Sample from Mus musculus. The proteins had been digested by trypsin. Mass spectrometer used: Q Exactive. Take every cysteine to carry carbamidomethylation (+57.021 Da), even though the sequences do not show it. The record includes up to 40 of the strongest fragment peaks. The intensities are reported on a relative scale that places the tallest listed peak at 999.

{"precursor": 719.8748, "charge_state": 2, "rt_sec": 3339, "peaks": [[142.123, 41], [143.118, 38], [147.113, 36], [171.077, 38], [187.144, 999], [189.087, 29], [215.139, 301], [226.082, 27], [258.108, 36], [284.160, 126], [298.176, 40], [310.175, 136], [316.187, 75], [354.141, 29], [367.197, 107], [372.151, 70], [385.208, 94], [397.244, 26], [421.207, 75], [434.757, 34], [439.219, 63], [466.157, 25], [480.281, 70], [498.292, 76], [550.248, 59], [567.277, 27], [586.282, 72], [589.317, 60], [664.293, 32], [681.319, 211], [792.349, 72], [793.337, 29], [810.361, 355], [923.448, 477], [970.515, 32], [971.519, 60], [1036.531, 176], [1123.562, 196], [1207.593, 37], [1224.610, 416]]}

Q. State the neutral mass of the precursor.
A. By the relation M = (m/z − 1.00728) × 2, M is 1437.735 Da.

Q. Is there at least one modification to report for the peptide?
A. No, there is none to report.

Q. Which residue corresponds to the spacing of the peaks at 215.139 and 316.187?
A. The spacing of 101.048 matches threonine (T), whose residue mass is 101.048.

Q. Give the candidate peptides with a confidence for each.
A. TITSLIENQEYK
Reliability: near certain

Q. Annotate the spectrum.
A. 147.113 (y1), 310.175 (y2), 439.219 (y3), 567.277 (y4), 681.319 (y5), 810.361 (y6), 923.448 (y7), 1036.531 (y8), 1123.562 (y9), 1224.610 (y10), 215.139 (b2), 316.187 (b3), 421.207 (y3-H2O), 550.248 (y4-NH3), 664.293 (y5-NH3), 792.349 (y6-H2O), 793.337 (y6-NH3), 1207.593 (y10-NH3), 298.176 (b3-H2O), 385.208 (b4-H2O), 498.292 (b5-H2O), 187.144 (a2), 171.077 (internal-TS-H2O), 189.087 (internal-TS), 258.108 (internal-QE), 354.141 (internal-ENQ-H2O), 372.151 (internal-ENQ)